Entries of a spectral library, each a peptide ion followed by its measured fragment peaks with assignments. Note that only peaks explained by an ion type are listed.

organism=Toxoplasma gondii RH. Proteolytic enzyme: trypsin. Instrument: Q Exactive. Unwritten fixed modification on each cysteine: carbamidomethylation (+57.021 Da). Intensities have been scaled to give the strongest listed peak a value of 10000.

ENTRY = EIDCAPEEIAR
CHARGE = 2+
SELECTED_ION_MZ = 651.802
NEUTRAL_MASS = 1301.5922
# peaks
[102.055,376] [a1]; [133.043,752] [Imm-C(cam)]; [175.119,773] [y1]; [204.080,256] [internal CA-CO]
[215.139,4319] [a2]; [225.123,1416] [b2-H2O]; [227.102,159] [internal PE]; [232.075,270] [internal CA]
[243.134,587] [b2]; [246.156,625] [y2]; [248.070,202] [internal DC-CO]; [276.065,859] [internal DC]
[340.150,1388] [b3-H2O]; [347.101,282] [internal DCA]; [356.144,329] [internal PEE]; [357.692,922] [y6^2]
[358.159,191] [b3]; [359.239,504] [y3]; [469.228,166] [internal PEEI]; [488.283,657] [y4]
[500.181,350] [b4-H2O]; [617.327,352] [y5]; [696.366,159] [y6-H2O]; [697.346,198] [y6-NH3]
[714.377,10000] [y6]; [785.414,2896] [y7]; [945.444,1775] [y8]; [1060.471,3599] [y9]
//
Match probability: 0.99

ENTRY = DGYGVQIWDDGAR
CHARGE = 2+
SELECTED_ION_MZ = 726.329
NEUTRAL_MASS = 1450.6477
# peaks
[101.071,402] [Imm-Q]; [129.102,1144] [internal GV-CO]; [136.075,10000] [Imm-Y]; [157.097,646] [internal GV]
[159.092,399] [Imm-W]; [173.055,304] [b2]; [175.119,963] [y1]; [193.097,495] [internal GY-CO]
[214.155,281] [internal QI-CO]; [221.092,910] [internal GY]; [228.134,547] [internal VQ]; [242.150,235] [internal QI]
[278.113,531] [internal GYG]; [285.155,912] [internal GVQ]; [303.177,4290] [y3]; [308.124,405] [a3]
[318.108,502] [b3-H2O]; [320.162,245] [internal YGV]; [336.118,1945] [b3]; [365.144,337] [a4]
[375.129,724] [b4-H2O]; [377.181,279] [internal GYGV]; [393.140,4280] [b4]; [418.204,2432] [y4]
[464.213,1558] [a5]; [471.724,853] [y8-H2O^2]; [474.198,449] [b5-H2O]; [492.208,1223] [b5]
[533.231,2241] [y5]; [592.271,259] [a6]; [602.258,453] [b6-H2O]; [620.264,556] [b6]
[715.338,279] [b7-H2O]; [717.323,292] [parent-H2O^2]; [719.309,7944] [y6]; [733.349,311] [b7]
[832.393,5547] [y7]; [942.441,1300] [y8-H2O]; [943.427,2822] [y8-NH3]; [960.451,7676] [y8]
[1059.519,1398] [y9]; [1099.515,427] [y10-NH3]; [1116.540,3618] [y10]
//
Match probability: 0.99